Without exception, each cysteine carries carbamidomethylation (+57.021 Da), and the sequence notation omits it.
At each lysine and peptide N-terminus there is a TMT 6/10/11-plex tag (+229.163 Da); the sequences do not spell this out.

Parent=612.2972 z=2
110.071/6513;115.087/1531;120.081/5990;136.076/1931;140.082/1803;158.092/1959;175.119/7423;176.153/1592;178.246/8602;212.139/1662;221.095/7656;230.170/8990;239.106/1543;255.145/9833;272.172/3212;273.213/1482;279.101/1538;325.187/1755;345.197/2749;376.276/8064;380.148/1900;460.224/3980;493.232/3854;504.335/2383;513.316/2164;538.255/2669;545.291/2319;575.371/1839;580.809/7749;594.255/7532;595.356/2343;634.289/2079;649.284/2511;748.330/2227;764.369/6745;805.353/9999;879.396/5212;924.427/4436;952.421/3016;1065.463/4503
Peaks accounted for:
175.119,y1
272.172,y2
764.369,y7
879.396,y8
345.197,b1
460.224,b2
634.289,b4
748.330,b5
805.353,b6
952.421,b7
158.092,y1-NH3
255.145,y2-NH3
924.427,a7
120.081,imm(F)
230.170,intact tag
Best hit: DDSSNGFPR, 0.99
Mass error: +1.4 ppm
Intensity explained: 47%
Cleavages seen: 7 of 8
From protein: Cytosolic arginine sensor for mTORC1 subunit 1 (CASTOR1, Q8WTX7)
Stretches of unproven order: none

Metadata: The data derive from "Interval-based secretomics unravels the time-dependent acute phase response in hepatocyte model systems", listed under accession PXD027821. The sample comes from Homo sapiens. Sample conditions: material: secretome (cell culture supernatant). The digestion used trypsin. Spectra from Q Exactive.